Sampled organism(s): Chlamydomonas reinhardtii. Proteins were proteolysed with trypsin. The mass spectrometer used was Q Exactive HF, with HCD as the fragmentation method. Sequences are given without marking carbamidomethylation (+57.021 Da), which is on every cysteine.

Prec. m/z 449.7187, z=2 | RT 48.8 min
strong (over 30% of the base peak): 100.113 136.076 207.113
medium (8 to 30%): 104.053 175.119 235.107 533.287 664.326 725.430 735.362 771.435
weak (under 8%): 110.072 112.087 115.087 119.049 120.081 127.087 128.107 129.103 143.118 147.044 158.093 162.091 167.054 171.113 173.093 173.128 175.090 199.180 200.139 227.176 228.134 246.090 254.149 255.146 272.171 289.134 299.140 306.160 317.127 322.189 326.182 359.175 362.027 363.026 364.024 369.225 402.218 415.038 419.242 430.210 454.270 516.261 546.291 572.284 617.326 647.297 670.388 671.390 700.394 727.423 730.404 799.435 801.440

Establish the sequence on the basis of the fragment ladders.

Since the precursor at m/z 449.7187 has charge 2+, its neutral mass is 897.423 Da.

y ions: C-terminus first, starting mass water plus a proton (19.018):
y1 175.119: +156.101 = R
y2 306.160: +131.041 = M
y3 419.242: +113.082 = L/I
y4 533.287: +114.045 = N
y5 664.326: +131.039 = M
y6 735.362: +71.036 = A
From: last y ion; to: whole peptide (MH+); difference: 163.07 = Y

The peptide YAMNLMR is the match, with a theoretical mass of 897.420 Da. Caveat: nothing in these steps tells L from I.

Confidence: very high, 99%
Matched peaks:
m/z 104.053: immonium M
m/z 112.087: immonium R-NH3
m/z 136.076: immonium Y
m/z 158.093: y1-NH3
m/z 175.119: y1
m/z 200.139: int(NL-CO)
m/z 207.113: a2
m/z 228.134: int(NL)
m/z 235.107: b2
m/z 246.090: int(MN)
m/z 289.134: y2-NH3
m/z 306.160: y2
m/z 317.127: int(AMN)
m/z 359.175: int(MNL)
m/z 402.218: y3-NH3
m/z 419.242: y3
m/z 430.210: int(AMNL)
m/z 516.261: y4-NH3
m/z 533.287: y4
m/z 647.297: y5-NH3
m/z 664.326: y5
m/z 735.362: y6